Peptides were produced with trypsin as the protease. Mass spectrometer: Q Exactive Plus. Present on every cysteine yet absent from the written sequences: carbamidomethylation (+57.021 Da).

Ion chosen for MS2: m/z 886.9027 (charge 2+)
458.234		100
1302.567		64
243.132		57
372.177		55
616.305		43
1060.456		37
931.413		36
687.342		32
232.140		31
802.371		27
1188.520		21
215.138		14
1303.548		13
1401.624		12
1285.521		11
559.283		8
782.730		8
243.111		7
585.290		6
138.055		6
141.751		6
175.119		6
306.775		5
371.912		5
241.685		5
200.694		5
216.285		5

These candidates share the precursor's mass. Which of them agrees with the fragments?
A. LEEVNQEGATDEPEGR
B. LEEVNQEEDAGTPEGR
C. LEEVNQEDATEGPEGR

Which one? B, LEEVNQEEDAGTPEGR. Matching b and y ions: 11 for A, 15 for B and 11 for C.

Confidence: 99%
Explained peaks:
458.23,y4
1302.57,y12
243.13,b2
372.18,b3
616.31,y6
1060.46,y10
931.41,y9
687.34,y7
232.14,y2
802.37,y8
1188.52,y11
215.14,a2
1401.62,y13
1285.52,y12-NH3
559.28,y5
585.29,b5
175.12,y1